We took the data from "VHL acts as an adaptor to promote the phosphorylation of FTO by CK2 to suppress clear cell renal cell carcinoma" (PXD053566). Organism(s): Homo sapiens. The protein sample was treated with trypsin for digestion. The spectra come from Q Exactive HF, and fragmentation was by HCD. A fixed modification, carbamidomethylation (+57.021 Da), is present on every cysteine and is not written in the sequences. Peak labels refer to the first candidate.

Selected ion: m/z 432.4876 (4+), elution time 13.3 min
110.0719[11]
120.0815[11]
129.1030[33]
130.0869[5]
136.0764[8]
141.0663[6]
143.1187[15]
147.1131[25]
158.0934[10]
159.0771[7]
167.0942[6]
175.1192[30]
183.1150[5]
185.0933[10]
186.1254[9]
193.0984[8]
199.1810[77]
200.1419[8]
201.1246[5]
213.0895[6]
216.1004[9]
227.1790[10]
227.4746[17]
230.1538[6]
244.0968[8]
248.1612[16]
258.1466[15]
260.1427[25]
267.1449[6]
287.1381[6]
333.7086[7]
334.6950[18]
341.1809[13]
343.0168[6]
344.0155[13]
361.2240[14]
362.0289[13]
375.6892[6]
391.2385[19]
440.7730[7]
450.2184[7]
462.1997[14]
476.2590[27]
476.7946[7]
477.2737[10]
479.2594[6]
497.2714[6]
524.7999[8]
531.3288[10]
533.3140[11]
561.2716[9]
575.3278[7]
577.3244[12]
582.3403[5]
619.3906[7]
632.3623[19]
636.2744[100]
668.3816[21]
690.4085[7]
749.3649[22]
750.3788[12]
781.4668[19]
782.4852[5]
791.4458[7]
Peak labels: imm. H 110.0719, y1-NH3 158.0934, y1 175.1192, internal GVT 258.1466, internal TNA 287.1381, y5++ 334.6950, b3-CH4SO 341.1809, y6++ 391.2385, y7++ 440.7730, b4 462.1997, internal VLHE 479.2594, b5-CH4SO 497.2714, y9-NH3++ 524.7999, y4 531.3288, y9++ 533.3140, b5 561.2716, y10-NH3++ 575.3278, y5 668.3816, y6 781.4668
Candidates, best first:
- KM[+15.9949]EGVTNAVLHEVKR (0.99)
PTMs: oxidation on M2 | Formula: C73H127N23O23S | Calculated monoisotopic mass: 1725.9196 Da | Precursor error: +1.0 ppm | Bond coverage: 8 of 14 | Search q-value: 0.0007 | Organism: Homo sapiens | Residues whose order the peaks leave open: K1-G4, N7-A8, E12-K14